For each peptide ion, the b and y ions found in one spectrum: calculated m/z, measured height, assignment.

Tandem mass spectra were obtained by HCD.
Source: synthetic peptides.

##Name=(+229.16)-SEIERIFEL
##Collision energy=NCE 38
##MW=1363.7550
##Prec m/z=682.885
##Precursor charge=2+
#m/z (Th),INTENSITY,label
132.1019,8,y1
261.1445,3,y2
317.2022,24,b1
408.2129,6,y3
422.7399,100,b5²⁺
446.2448,59,b2
479.2820,15,b6²⁺
521.2970,1,y4
552.8162,31,b7²⁺
559.3289,71,b3
617.3375,100,b8²⁺
677.3981,38,y5
688.3715,47,b4
806.4407,14,y6
844.4726,3,b5
919.5247,26,y7
957.5566,1,b6
1048.5674,15,y8

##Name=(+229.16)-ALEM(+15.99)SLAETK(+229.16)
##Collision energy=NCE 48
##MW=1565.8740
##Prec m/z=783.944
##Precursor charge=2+
#m/z (Th),INTENSITY,label
301.2073,100,b1
376.2757,32,y1
414.2914,49,b2
477.3234,26,y2
543.3340,44,b3
606.3660,9,y3
677.4031,8,y4
690.3694,1,b4
777.4014,1,b5
790.4872,8,y5
877.5192,4,y6

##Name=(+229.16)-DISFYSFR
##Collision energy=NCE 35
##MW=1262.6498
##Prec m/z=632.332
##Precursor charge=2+
#m/z (Th),INTENSITY,label
175.1190,100,y1
322.1874,13,y2
345.1971,81,b1
409.2194,9,y3
458.2812,25,b2
545.3132,42,b3
572.2827,9,y4
692.3817,69,b4
719.3511,11,y5
806.3832,23,y6
855.4450,37,b5
919.4672,53,y7
942.4770,32,b6
1089.5454,10,b7

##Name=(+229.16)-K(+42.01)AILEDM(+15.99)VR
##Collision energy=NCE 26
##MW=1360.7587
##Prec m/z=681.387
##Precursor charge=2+
#m/z (Th),INTENSITY,label
175.1190,48,y1
274.1874,10,y2
349.2441,6,b4²⁺
400.2757,93,b1
413.7654,5,b5²⁺
421.2228,100,y3
471.3128,32,b2
536.2497,34,y4
544.7966,16,b7²⁺
584.3969,48,b3
665.2923,10,y5
697.4810,36,b4
778.3763,18,y6
826.5236,47,b5
891.4604,10,y7
941.5505,79,b6
962.4976,27,y8
1088.5859,8,b7
1187.6543,10,b8

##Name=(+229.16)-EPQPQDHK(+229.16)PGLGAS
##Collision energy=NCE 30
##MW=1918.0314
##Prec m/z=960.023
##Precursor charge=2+
#m/z (Th),INTENSITY,label
347.1925,1,y4
359.2128,79,b1
456.2656,4,b2
501.2667,54,y6
584.3242,37,b3
668.3646,36,y11²⁺
709.8932,100,b8²⁺
758.4196,5,b9²⁺
780.9202,87,y13²⁺
786.9304,10,b10²⁺
809.4355,6,b5
843.4724,32,b11²⁺
858.5247,23,y7
871.9832,17,b12²⁺
907.5017,40,b13²⁺
924.4624,86,b6
995.5836,72,y8
1061.5214,21,b7
1110.6105,7,y9
1238.6691,2,y10
1335.7218,34,y11
1418.7792,25,b8
1560.8331,28,y13

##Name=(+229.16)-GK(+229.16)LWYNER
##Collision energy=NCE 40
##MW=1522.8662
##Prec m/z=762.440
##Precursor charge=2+
#m/z (Th),INTENSITY,label
175.1190,100,y1
287.1917,9,b1
304.1616,10,y2
418.2045,10,y3
472.3101,23,b4²⁺
553.8418,13,b5²⁺
581.2678,16,y4
610.8632,23,b6²⁺
619.3481,7,y7²⁺
644.4496,29,b2
675.3845,13,b7²⁺
757.5336,21,b3
767.3471,15,y5
880.4312,10,y6
943.6129,11,b4
1106.6763,7,b5
1220.7192,16,b6
1237.6891,10,y7

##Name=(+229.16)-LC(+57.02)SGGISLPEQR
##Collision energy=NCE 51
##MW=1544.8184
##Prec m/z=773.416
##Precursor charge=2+
#m/z (Th),INTENSITY,label
175.1190,91,y1
303.1775,60,y2
343.2543,69,b1
503.2849,35,b2
529.2729,13,y4
590.3170,18,b3
642.3569,6,y5
647.3384,40,b4
704.3599,100,b5
729.3890,3,y6
817.4440,17,b6
904.4760,9,b7

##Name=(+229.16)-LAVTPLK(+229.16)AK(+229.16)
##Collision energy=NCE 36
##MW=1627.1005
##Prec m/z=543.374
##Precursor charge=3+
#m/z (Th),INTENSITY,label
343.2543,57,b1
376.2757,62,y1
402.7890,15,y3²⁺
414.2914,67,b2
447.3128,32,y2
459.3311,2,y4²⁺
507.8574,100,y5²⁺
513.3598,47,b3
558.3813,63,y6²⁺
591.4047,19,b7²⁺
607.9155,63,y7²⁺
614.4075,44,b4
626.9233,13,b8²⁺
643.4340,94,y8²⁺
804.5707,11,y3
824.5443,8,b6
917.6548,4,y4
1014.7076,40,y5
1115.7552,16,y6

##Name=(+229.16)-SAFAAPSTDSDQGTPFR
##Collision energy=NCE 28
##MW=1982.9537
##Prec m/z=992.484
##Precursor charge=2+
#m/z (Th),INTENSITY,label
175.1190,6,y1
317.2022,12,b1
388.2393,24,b2
419.2401,10,y3
535.3077,24,b3
606.3448,50,b4
677.3820,100,b5
705.3679,83,y6
907.4268,43,y8
1022.4537,5,y9
1077.5414,29,b9
1279.6003,39,b11
1307.5862,71,y12
1378.6233,21,y13
1449.6605,16,y14
1464.6804,4,b13
1565.7281,6,b14
1596.7289,10,y15

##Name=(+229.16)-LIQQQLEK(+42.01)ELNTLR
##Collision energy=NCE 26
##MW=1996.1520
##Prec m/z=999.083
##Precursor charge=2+
#m/z (Th),INTENSITY,label
175.1190,53,y1
288.2030,14,y2
343.2543,99,b1
389.2507,17,y3
456.3383,100,b2
503.2936,21,y4
584.3969,53,b3
616.3777,48,y5
626.8768,6,b8²⁺
691.3981,9,b9²⁺
707.3884,2,y11²⁺
712.4555,34,b4
745.4203,16,y6
771.4177,2,y12²⁺
827.9598,3,y13²⁺
840.5141,26,b5
855.4854,12,b12²⁺
915.5258,31,y7
953.5981,21,b6
1044.5684,19,y8
1082.6407,28,b7
1157.6525,17,y9
1252.7462,9,b8
1285.7111,15,y10
1381.7888,15,b9
1413.7697,16,y11
1541.8282,17,y12
1654.9122,12,y13

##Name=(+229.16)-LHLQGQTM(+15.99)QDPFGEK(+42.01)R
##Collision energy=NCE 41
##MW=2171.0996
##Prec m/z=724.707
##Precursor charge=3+
#m/z (Th),INTENSITY,label
175.1190,23,y1
240.6602,11,b2²⁺
297.2023,5,b3²⁺
343.2543,45,b1
345.2245,34,y2
361.2315,21,b4²⁺
388.2085,3,y6²⁺
389.7423,21,b5²⁺
453.7716,9,b6²⁺
474.2671,4,y3
480.3132,100,b2
531.2885,22,y4
593.3973,36,b3
678.3569,13,y5
721.4558,15,b4
775.4097,98,y6
778.4773,9,b5
890.4366,4,y7
906.5359,7,b6
1018.4952,3,y8